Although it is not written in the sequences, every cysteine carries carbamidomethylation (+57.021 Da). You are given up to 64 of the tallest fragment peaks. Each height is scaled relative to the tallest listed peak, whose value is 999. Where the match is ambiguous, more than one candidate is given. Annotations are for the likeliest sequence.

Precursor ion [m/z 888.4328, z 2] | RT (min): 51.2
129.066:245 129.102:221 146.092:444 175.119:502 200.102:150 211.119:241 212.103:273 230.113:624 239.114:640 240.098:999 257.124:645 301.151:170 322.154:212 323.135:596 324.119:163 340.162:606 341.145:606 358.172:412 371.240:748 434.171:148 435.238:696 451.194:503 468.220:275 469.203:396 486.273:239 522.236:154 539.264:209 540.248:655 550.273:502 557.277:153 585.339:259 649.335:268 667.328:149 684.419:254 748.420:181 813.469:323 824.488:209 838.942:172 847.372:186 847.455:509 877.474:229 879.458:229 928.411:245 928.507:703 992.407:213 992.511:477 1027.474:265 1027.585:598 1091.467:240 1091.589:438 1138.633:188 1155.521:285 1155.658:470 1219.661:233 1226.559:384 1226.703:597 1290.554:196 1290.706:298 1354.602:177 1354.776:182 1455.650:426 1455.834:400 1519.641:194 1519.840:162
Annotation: 175.119 = y1 | 322.154 = y2 | 435.238 = y3 | 649.335 = y5 | 257.124 = b2 | 358.172 = b3 | 371.240 = y3-CH4SO | 585.339 = y5-CH4SO | 239.114 = b2-H2O | 240.098 = b2-NH3 | 340.162 = b3-H2O | 341.145 = b3-NH3 | 468.220 = b4-H2O | 469.203 = b4-NH3 | 301.151 = internal-TQA
Proposed peptide: QQTQAQVDEVVDIM(ox)R (99%)
Error: -0.5 ppm | Backbone bonds with an ion: 6 of 14 | Protein: Vesicle-associated membrane protein 2 (VAMP2, P63027) | Position in protein: 33-47 | Observed mass: 1774.851 Da | Order not fixed by the main ion series: Q4-V10, V11-D12

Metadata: Organism: Homo sapiens. Spectra were acquired by HCD fragmentation.